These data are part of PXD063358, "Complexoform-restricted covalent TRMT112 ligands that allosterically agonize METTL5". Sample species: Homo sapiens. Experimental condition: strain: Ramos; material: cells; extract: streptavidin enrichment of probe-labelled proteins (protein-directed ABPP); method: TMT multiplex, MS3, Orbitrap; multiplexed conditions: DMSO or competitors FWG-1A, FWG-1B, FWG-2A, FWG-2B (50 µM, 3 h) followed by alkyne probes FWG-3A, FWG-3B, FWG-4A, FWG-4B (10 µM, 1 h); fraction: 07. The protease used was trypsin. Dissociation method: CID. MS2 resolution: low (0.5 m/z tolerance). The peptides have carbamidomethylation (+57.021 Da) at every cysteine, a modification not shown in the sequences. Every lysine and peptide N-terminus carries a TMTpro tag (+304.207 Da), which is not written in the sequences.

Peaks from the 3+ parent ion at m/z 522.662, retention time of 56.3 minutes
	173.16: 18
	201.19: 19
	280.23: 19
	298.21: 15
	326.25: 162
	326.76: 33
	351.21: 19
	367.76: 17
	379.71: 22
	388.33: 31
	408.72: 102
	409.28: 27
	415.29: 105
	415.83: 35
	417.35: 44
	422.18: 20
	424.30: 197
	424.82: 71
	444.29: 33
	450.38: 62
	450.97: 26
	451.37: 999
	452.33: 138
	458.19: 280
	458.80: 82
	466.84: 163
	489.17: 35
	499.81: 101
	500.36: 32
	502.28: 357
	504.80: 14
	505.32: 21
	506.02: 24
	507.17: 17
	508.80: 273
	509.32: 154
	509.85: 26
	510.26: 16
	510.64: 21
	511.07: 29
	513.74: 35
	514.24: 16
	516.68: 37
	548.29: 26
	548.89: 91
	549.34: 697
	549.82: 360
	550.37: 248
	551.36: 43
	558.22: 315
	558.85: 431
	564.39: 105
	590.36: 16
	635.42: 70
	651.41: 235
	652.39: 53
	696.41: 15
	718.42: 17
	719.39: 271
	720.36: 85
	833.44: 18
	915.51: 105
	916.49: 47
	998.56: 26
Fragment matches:
- 451.37: y1
- 550.37: y2
- 651.41: y3
- 326.25: y3++
- 424.30: y5++
- 590.36: b3
- 719.39: b4
- 408.72: b5++
- 915.51: b6
- 458.19: b6++
- 508.80: b7++
- 558.22: b8++
- 415.29: y5-H2O++
- 998.56: b7-H2O
- 499.81: b7-H2O++
- 549.34: b8-H2O++
- 452.33: y1 13C
- 551.36: y2 13C
- 652.39: y3 13C
- 720.36: b4 13C
- 916.49: b6 13C
Best match: AITEPVTVK [99%]
Mods: only the fixed ones | Molecular formula: C59[13C]14H126N12[15N]4O20 | Monoisotopic mass: 1564.9685 Da | Matched intensity: 62% | Backbone bonds with an ion: 6 of 8 | Source protein: Proto-oncogene c-Rel (REL, Q04864) | Taxon: Homo sapiens | Measured neutral mass: 1564.964 Da | Residues the ladder does not order: A1-T3